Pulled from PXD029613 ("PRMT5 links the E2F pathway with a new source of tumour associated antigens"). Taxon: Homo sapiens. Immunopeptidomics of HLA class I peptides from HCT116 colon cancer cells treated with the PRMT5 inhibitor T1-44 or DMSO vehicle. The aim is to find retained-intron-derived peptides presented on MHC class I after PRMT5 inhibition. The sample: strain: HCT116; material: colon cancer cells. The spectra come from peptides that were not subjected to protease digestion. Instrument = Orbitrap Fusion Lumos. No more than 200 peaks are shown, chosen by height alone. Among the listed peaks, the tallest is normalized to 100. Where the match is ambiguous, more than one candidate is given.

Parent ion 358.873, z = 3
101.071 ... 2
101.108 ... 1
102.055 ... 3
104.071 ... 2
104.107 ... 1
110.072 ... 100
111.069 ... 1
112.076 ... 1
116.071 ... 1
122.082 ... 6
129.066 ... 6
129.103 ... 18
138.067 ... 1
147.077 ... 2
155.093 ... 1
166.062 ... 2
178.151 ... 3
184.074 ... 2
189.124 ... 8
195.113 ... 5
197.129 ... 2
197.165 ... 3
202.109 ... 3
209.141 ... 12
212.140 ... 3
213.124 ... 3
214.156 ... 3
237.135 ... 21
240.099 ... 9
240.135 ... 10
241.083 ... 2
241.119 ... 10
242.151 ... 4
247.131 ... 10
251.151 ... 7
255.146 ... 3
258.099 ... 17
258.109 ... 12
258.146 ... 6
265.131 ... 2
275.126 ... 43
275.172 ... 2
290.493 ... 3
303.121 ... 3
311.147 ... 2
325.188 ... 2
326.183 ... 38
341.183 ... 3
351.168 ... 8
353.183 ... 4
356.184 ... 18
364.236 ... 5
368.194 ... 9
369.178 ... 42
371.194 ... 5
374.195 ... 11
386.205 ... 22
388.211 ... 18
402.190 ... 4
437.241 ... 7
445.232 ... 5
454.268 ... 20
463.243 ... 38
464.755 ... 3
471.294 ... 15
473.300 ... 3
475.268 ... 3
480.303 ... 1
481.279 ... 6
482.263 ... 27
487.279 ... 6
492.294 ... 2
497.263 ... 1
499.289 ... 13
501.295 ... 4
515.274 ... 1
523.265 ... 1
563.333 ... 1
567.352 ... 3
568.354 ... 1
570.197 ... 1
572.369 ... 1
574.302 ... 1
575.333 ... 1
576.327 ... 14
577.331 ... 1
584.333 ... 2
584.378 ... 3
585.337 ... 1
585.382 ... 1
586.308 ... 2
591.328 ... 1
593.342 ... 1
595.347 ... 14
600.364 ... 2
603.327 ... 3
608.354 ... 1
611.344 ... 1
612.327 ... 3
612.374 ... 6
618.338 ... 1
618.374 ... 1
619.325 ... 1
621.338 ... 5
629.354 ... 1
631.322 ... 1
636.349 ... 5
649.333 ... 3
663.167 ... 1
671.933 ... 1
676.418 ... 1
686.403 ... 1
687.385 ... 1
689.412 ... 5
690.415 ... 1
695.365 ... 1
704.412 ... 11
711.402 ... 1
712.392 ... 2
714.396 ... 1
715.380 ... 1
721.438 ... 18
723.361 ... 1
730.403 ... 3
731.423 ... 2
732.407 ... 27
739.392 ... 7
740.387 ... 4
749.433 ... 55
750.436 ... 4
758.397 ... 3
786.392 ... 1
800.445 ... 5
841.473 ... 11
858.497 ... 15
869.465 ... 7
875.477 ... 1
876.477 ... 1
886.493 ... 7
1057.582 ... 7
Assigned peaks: 101.071 (Imm-Q), 101.108 (a(1)), 102.055 (Imm-E), 110.072 (Imm-H), 189.124 (y(2)), 209.141 (HV-CO internal), 214.156 (QI-CO internal), 237.135 (HV internal), 240.099 (EQ-H2O internal), 240.135 (b(2)-H2O), 241.119 (b(2)-NH3), 242.151 (QI internal), 247.131 (HH-CO internal), 251.151 (IH internal), 258.109 (EQ internal), 258.146 (b(2)), 275.126 (HH internal), 326.183 (y(3)), 353.183 (EQI-H2O internal), 364.236 (IIH internal), 368.194 (b(3)-H2O), 369.178 (b(3)-NH3), 371.194 (EQI internal), 374.195 (HHV internal), 386.205 (b(3)), 388.211 (IHH internal), 445.232 (y(4)-H2O), 463.243 (y(4)), 464.755 (y(8)-H2O(2+)), 471.294 (a(4)), 481.279 (b(4)-H2O), 482.263 (b(4)-NH3), 487.279 (IHHV internal), 492.294 (QIIH internal), 499.289 (b(4)), 501.295 (IIHH internal), 576.327 (y(5)), 577.331 (y(5) isotope), 584.378 (a(5)), 585.382 (a(5) isotope), 595.347 (b(5)-NH3), 612.374 (b(5)), 689.412 (y(6)), 690.415 (y(6) isotope), 721.438 (a(6)), 731.423 (b(6)-H2O), 732.407 (b(6)-NH3), 749.433 (b(6)), 750.436 (b(6) isotope), 800.445 (y(7)-NH3), 858.497 (a(7)), 869.465 (b(7)-NH3), 886.493 (b(7))
Peptide candidates:
- KEQIIHHVA (0.99)
PTMs: none | Bond coverage: 6 of 8 | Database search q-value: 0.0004 | Precursor neutral mass: 1073.597 Da | Residues the ladder does not order: K1-E2, V8-A9